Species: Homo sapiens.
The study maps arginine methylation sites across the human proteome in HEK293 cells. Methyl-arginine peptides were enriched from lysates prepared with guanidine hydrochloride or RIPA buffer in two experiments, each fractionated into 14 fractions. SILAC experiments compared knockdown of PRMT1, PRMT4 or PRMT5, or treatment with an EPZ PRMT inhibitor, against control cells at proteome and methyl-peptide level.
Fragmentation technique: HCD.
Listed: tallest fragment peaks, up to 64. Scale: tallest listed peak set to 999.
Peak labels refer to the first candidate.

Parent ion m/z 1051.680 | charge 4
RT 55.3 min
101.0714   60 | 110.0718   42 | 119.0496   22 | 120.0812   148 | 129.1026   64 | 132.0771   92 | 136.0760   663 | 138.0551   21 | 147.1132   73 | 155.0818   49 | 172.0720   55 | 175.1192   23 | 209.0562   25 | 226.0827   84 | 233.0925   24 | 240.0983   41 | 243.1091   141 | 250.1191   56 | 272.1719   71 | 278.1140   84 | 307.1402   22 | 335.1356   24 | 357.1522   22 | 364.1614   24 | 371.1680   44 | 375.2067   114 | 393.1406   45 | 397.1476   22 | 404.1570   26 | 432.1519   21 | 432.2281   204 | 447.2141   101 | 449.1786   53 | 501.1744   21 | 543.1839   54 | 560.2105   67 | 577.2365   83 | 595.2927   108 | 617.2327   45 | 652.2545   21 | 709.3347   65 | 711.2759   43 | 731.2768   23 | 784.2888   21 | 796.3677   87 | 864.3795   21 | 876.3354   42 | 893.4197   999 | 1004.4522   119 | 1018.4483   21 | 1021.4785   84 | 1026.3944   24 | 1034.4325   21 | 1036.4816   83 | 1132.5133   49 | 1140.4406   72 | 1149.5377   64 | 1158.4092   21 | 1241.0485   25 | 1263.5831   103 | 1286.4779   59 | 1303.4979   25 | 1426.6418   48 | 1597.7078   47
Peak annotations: 147.1132 (y1) | 375.2067 (y3) | 432.2281 (y4) | 595.2927 (y5) | 709.3347 (y6) | 796.3677 (y7) | 893.4197 (y8) | 447.2141 (y8^2+) | 1021.4785 (y9) | 1149.5377 (y10) | 1263.5831 (y11) | 1426.6418 (y12) | 1597.7078 (y14) | 243.1091 (b2) | 357.1522 (b4) | 577.2365 (b6) | 1026.3944 (b11) | 1140.4406 (b12) | 1303.4979 (b13) | 129.1026 (y1-H2O) | 1004.4522 (y9-NH3) | 1132.5133 (y10-NH3) | 864.3795 (y15-NH3^2+) | 226.0827 (b2-NH3) | 397.1476 (b5-NH3) | 560.2105 (b6-NH3) | 617.2327 (b7-NH3) | 731.2768 (b9-NH3) | 1286.4779 (b13-NH3) | 155.0818 (int(GP)) | 172.0720 (int(GN)) | 250.1191 (int(NY-CO)) | 278.1140 (int(NY)) | 335.1356 (int(NYG)) | 371.1680 (int(NQQ)) | 393.1406 (int(YDN)) | 449.1786 (int(GNYN)) | 101.0714 (immonium Q) | 120.0812 (immonium F) | 136.0760 (immonium Y)
Leading candidate: NQGGGYGGGYDNYGGGNYGSGNYNDFGNYNQQPSNYGPMK with an M+1 precursor
Conf.: 35%
Lower-ranked matches: NQGGGYGGGYDNYGGGNYGSGN(+0.98)YNDFGNYNQQPSNYGPMK, 20%; NQGGGYGGGYDNYGGGNYGSGNYN(+0.98)DFGNYNQQPSNYGPMK, 20%; NQGGGYGGGYDNYGGGN(+0.98)YGSGNYNDFGNYNQQPSNYGPMK, 5%
Source protein: Heterogeneous nuclear ribonucleoproteins A2/B1 (HNRNPA2B1, P22626)
Precursor neutral mass: 4202.691 Da (M+1 peak)